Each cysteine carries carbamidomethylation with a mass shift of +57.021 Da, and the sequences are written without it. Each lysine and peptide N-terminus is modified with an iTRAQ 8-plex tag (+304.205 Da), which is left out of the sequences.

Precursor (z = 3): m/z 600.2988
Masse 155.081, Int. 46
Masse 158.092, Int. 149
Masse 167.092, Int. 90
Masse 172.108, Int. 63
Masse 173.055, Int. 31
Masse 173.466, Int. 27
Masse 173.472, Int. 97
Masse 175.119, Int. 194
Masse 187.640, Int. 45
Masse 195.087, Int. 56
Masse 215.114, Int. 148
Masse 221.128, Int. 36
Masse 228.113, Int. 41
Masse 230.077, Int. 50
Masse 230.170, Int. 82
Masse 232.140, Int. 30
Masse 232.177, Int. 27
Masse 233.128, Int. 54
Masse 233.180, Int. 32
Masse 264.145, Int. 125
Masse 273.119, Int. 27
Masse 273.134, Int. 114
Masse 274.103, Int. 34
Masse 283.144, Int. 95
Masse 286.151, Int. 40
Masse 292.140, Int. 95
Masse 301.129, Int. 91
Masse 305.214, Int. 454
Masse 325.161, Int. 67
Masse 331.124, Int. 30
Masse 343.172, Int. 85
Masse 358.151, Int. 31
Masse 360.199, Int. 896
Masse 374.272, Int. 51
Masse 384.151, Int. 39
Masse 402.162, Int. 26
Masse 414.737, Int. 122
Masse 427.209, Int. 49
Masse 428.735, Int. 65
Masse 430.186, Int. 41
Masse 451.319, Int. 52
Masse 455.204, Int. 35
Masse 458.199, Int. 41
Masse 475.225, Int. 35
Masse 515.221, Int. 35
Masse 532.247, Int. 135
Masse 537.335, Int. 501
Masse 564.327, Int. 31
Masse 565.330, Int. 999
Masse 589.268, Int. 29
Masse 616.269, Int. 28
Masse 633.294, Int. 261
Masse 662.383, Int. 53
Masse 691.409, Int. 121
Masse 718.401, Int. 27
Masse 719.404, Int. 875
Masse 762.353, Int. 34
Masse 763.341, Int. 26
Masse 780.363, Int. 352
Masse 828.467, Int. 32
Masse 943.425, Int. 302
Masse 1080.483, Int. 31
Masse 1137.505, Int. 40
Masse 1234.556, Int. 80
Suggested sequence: PYPGHYFTGDGAGR (0.99)
PTMs: only the fixed ones
Formula: C75[13C]7H115N22[15N]O23
Matched intensity: 84%
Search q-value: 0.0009
Species: Saccharomyces cerevisiae
Observed mass: 1797.875 Da
Stretches of unproven order: P1-Y2, G11-A12
Matched peaks: y1 175.119; y2 232.140; y4 360.199; y5 475.225; y6 532.247; y7 633.294; y8 780.363; y9 943.425; y10 1080.483; y11 1137.505; y12 1234.556; b2 565.330; b3 662.383; b4 719.404; b5^2+ 428.735; y1-17 158.092; y2-17 215.114; y3-17 286.151; y4-17 343.172; y5-17 458.199; y6-17 515.221; y7-17 616.269; y8-18 762.353; y8-17 763.341; a1 374.272; a2 537.335; a4 691.409; int(PG) 155.081; int(GH-28) 167.092; int(GD) 173.055; int(GH) 195.087; int(GDG) 230.077; int(HY-28) 273.134; int(TGD) 274.103; int(PGH) 292.140; int(HY) 301.129; int(TGDG) 331.124; int(GHY) 358.151; int(YPGH) 455.204; cleaved tag 305.214

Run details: Source organism: Saccharomyces cerevisiae. The study presents a quality control platform for isobaric-tag (TMTpro) quantification built on a Triple Knock-Out yeast digest standard, in which knockout channels reveal ratio compression from ion interference. Labelled standard digests are acquired with different acquisition methods to compare interference and instrument performance. Digestion protease: trypsin. Precursors were fragmented using HCD.